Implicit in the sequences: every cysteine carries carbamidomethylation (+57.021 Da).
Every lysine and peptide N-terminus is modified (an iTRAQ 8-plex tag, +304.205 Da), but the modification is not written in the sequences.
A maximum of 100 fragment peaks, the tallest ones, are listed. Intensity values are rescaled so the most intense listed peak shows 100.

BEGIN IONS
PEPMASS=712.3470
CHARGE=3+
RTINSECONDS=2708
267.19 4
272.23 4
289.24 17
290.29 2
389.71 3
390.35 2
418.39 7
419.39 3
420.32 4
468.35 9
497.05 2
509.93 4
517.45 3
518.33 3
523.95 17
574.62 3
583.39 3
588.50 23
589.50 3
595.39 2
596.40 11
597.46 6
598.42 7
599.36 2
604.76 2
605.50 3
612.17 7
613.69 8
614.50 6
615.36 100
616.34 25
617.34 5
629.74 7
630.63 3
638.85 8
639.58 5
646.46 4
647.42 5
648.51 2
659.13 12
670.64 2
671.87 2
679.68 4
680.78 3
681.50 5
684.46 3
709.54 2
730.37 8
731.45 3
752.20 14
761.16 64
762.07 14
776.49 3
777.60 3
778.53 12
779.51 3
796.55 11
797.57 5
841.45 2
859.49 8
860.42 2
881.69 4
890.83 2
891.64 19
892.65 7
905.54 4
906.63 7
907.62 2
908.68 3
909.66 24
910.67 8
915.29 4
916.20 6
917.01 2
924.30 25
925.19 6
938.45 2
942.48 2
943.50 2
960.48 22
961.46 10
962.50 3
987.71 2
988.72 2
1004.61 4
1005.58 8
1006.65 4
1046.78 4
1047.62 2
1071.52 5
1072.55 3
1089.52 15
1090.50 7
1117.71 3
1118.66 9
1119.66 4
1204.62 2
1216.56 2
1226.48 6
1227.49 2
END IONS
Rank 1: YQLSIHETEDPNDNR - 0.99
Mods: only the fixed ones | Elemental formula: C83[13C]7H139N26[15N]O33 | Precursor error: -2.0 ppm | Share of listed intensity explained: 65% | Bond coverage: 12 of 14 | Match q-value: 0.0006 | From protein: Sodium/potassium-transporting ATPase subunit alpha-3 (Atp1a3, P06687) | Observed mass: 2134.019 Da | Order not fixed by the main ion series: N12-D13, N14-R15
Ion assignments: y2-NH3 at 272.23 | y2 at 289.24 | b1 at 468.35 | y4 at 518.33 | b6^2 at 523.95 | b7^2 at 588.50 | b2 at 596.40 | b2 isotope at 597.46 | y5 at 615.36 | y5 isotope at 616.34 | b8^2 at 638.85 | a3 at 681.50 | b3 at 709.54 | y6 at 730.37 | y6 isotope at 731.45 | b10-H2O^2 at 752.20 | b10^2 at 761.16 | b4-H2O at 778.53 | b4 at 796.55 | b4 isotope at 797.57 | y7 at 859.49 | y7 isotope at 860.42 | b5-H2O at 891.64 | b5 at 909.66 | b5 isotope at 910.67 | b13^2 at 924.30 | y8 at 960.48 | y8 isotope at 961.46 | b6 at 1046.78 | b6 isotope at 1047.62 | y9 at 1089.52 | y9 isotope at 1090.50 | y10 at 1226.48 | y10 isotope at 1227.49

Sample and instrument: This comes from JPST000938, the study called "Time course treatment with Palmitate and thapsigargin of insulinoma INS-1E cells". In terms of species, the sample is from Rattus rattus. Sample details: material: INS-1E insulinoma cells; strain: INS-1E. Proteins were digested with trypsin. Fragmentation: CID; instrument: LTQ Orbitrap Velos. Fragments were measured at unit resolution, so match them within 0.5 m/z.